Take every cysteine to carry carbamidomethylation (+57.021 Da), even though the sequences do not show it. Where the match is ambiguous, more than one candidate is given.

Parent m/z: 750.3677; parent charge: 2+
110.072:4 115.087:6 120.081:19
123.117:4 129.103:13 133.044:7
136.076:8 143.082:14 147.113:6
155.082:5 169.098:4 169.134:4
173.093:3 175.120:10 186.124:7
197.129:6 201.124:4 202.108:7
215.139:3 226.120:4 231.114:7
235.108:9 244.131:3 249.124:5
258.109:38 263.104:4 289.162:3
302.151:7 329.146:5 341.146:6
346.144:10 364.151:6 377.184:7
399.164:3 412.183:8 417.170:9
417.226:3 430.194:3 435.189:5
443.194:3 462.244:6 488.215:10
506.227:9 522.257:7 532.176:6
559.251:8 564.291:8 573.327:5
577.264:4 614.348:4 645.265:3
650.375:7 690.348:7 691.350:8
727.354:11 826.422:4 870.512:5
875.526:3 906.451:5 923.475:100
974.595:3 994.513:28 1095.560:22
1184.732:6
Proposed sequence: AADFTAPVYFQNR
Conf.: 99%
Other candidates: none close
Mods: none | Formula: C69H98N18O20 | Mass error: +0.2 ppm | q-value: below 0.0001 | Source protein: Eukaryotic translation initiation factor 3 subunit D (EIF3d, D8LNN8) | Protein's organism: Ectocarpus siliculosus | Precursor neutral mass: 1498.721 Da
Peak annotations: 115.087 [a(2)], 120.081 [imm F], 136.076 [imm Y], 143.082 [b(2)], 155.082 [internal TA-H2O], 169.098 [internal AP], 169.134 [internal PV-CO], 173.093 [internal TA], 175.120 [y(1)], 197.129 [internal PV], 231.114 [internal FT-H2O], 235.108 [internal DF-CO], 249.124 [internal FT], 258.109 [b(3)], 263.104 [internal DF], 289.162 [y(2)], 364.151 [internal DFT], 417.226 [y(3)], 435.189 [internal ADFT], 462.244 [y(7)++], 488.215 [b(5)-H2O], 506.227 [b(5)], 559.251 [b(6)-H2O], 564.291 [y(4)], 577.264 [b(6)], 727.354 [y(5)], 826.422 [y(6)], 906.451 [y(7)-NH3], 923.475 [y(7)], 994.513 [y(8)], 1095.560 [y(9)]

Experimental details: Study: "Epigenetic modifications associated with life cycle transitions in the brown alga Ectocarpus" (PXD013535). Taxon: Ectocarpus siliculosus. Conditions of this sample: strain: Ec32; material: histones from isolated nuclei; extract: acid-extracted histones, SDS-PAGE gel band, protease digest. The peptides come from proteins digested with trypsin. MS2 spectra: HCD, acquired on Q Exactive HF-X.